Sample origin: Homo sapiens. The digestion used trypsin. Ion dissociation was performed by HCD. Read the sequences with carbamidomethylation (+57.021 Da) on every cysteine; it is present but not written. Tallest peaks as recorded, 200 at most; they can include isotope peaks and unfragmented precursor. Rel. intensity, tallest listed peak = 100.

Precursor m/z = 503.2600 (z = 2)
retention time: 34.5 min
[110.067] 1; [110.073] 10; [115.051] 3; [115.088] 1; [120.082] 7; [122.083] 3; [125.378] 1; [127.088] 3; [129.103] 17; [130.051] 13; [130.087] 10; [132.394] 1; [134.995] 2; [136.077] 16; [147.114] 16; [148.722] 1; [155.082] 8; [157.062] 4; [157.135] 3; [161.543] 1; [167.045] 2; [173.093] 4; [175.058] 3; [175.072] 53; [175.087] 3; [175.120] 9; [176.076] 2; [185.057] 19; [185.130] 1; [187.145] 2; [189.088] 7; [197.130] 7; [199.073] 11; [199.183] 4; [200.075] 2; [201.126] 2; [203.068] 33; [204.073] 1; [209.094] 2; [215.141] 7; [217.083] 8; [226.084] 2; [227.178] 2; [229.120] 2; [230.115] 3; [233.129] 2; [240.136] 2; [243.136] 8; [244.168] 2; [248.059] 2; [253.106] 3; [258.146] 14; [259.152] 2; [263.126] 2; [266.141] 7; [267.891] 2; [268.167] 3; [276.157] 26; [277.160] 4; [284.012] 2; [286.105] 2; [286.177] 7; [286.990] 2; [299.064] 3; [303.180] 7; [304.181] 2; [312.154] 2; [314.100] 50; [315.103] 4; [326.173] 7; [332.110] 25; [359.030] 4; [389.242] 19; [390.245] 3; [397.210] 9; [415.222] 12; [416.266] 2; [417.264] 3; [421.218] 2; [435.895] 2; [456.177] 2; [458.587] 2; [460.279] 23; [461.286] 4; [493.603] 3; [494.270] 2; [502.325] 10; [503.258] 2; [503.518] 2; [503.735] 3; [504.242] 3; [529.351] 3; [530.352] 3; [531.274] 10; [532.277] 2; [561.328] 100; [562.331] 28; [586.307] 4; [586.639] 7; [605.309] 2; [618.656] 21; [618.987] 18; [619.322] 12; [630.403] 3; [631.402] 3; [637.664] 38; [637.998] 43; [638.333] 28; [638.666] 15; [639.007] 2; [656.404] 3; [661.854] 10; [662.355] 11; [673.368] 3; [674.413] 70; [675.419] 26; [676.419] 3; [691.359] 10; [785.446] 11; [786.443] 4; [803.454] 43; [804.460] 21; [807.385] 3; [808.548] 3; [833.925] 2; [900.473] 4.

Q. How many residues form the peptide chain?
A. It contains 9 residues.

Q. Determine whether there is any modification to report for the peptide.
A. Modified: yes (deamidation on Q3).

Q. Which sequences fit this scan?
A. DSQ(+0.98)ITAIEK
Confidence: confident, 99%
Competing matches: n/a

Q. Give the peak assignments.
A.
147.114	y1
276.157	y2
389.242	y3
460.279	y4
561.328	y5
674.413	y6
803.454	y7
203.068	b2
332.110	b3
129.103	y1-H2O
130.087	y1-NH3
258.146	y2-H2O
656.404	y6-H2O
785.446	y7-H2O
185.057	b2-H2O
314.100	b3-H2O
175.072	a2
503.258	precursor 2+
155.082	internal TA-H2O
157.135	internal AI-CO
173.093	internal TA
185.130	internal AI
187.145	internal IT-CO
189.088	internal SQ(+0.98)-CO
197.130	internal IT-H2O
199.073	internal SQ(+0.98)-H2O
215.141	internal IT
217.083	internal SQ(+0.98)
243.136	internal Q(+0.98)I
268.167	internal ITA-H2O
286.177	internal ITA
415.222	internal Q(+0.98)ITA
176.076	a2 13C
200.075	internal SQ(+0.98)-H2O 13C
204.073	b2 13C
259.152	y2-H2O 13C
277.160	y2 13C
315.103	b3-H2O 13C
390.245	y3 13C
461.286	y4 13C
562.331	y5 13C
675.419	y6 13C
676.419	y6 13C2
786.443	y7-H2O 13C
804.460	y7 13C

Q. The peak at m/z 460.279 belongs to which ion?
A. For m/z 460.279, the assignment is y4: the last 4 residues (AIEK), charge 1+.